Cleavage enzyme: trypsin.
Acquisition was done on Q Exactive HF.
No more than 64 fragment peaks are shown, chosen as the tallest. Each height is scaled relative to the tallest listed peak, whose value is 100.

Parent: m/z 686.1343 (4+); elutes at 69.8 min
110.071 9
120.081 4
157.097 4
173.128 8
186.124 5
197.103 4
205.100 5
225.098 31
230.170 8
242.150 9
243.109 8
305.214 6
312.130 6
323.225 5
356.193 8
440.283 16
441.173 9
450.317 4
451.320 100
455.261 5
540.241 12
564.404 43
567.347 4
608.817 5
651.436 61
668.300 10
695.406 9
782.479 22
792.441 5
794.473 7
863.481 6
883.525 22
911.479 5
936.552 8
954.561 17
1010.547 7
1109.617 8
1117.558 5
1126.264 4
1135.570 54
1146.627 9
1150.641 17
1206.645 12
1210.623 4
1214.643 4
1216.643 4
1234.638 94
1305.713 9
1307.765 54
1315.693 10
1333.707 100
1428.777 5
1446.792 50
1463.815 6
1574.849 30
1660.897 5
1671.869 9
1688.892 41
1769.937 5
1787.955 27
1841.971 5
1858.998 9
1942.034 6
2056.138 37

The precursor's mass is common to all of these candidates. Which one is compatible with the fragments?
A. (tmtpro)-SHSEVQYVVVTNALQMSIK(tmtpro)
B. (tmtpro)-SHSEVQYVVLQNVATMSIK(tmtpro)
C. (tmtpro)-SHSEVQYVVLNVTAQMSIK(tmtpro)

Answer: B, (tmtpro)-SHSEVQYVVLQNVATMSIK(tmtpro).

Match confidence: 0.99
Annotation:
* 1333.707 = b9
* 451.320 = y1
* 1234.638 = b8
* 651.436 = y3
* 1135.570 = b7
* 1446.792 = b10
* 564.404 = y2
* 1688.892 = b12
* 225.098 = internal HS
* 1574.849 = b11
* 1787.955 = b13
* 782.479 = y4
* 883.525 = y5
* 1150.641 = y8-NH3
* 954.561 = y6
* 1206.645 = a8
* 1315.693 = b9-H2O
* 1671.869 = b12-NH3
* 242.150 = internal LQ
* 1305.713 = a9
* 1858.998 = b14
* 110.071 = imm. H
* 243.109 = internal QN
* 356.193 = internal LQN
* 936.552 = y6-H2O
* 305.214 = intact tag
* 1942.034 = b15-H2O
* 1660.897 = a12
* 455.261 = internal VLQN
* 1117.558 = b7-H2O
* 608.817 = b8-H2O++
* 1769.937 = b13-H2O
* 1841.971 = b14-NH3
* 1428.777 = b10-H2O
* 197.103 = internal HS-CO